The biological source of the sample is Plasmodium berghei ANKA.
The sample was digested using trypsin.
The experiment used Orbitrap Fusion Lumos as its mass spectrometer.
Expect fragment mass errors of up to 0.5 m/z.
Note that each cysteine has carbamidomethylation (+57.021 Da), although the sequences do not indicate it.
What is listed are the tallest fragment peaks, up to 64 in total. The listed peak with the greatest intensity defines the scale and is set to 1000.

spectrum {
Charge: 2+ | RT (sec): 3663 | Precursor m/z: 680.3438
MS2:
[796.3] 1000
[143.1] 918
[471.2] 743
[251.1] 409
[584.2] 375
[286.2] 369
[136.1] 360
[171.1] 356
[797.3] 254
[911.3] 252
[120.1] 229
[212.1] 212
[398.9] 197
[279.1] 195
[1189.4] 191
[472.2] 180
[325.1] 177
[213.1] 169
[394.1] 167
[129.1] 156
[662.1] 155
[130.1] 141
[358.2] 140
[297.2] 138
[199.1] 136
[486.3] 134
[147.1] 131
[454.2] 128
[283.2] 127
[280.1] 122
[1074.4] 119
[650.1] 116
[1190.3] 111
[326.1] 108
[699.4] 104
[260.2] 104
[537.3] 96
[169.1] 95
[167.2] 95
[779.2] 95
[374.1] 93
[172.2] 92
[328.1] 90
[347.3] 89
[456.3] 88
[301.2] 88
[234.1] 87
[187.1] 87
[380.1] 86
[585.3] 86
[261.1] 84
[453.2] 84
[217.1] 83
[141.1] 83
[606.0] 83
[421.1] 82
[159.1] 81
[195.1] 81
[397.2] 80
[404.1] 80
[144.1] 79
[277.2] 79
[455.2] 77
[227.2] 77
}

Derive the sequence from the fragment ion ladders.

Charge 2+ and m/z 680.3438 put the neutral mass of the precursor at 1358.673 Da.

The y series is read from the C-terminus and starts from water plus a proton (19.018):
y1 147.1: +128.1 = K/Q
y2 260.2: +113.1 = L/I
y3 374.1: +113.9 = N
y4 471.2: +97.1 = P
y5 584.2: +113.0 = L/I
y6 699.4: +115.2 = D
y7 796.3: +96.9 = P
y8 911.3: +115.0 = D
y9 1074.4: +163.1 = Y
y10 1189.4: +115.0 = D
Last y ion to MH+: 170.3 = possibly A + V, or G + L/I (order not shown)

b-ion ladder, read starting at the N-terminus, from a single proton (1.007):
b2 171.1: +170.1 = possibly A + V, or G + L/I (order not shown)
b3 286.2: +115.1 = D

So far the sequence reads [170.1 Da]DYDPDLPNL(K/Q), with masses in place of the unread parts. L stands for leucine or isoleucine, which have the same mass.

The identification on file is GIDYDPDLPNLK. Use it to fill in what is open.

170.1: GI, 170.106 by calculation
Its calculated mass is 1358.672 Da, and the precursor gives 1358.673.

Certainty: 99%
Fragment assignments:
mz,ion
147.1,y1
260.2,y2
374.1,y3
471.2,y4
584.2,y5
699.4,y6
796.3,y7
398.9,y7(2+)
911.3,y8
456.3,y8(2+)
1074.4,y9
1189.4,y10
171.1,b2
286.2,b3
129.1,y1-H2O
453.2,y4-H2O
454.2,y4-NH3
779.2,y7-NH3
143.1,a2
421.1,a4
136.1,imm(Y)
472.2,y4 13C
585.3,y5 13C
797.3,y7 13C
1190.3,y10 13C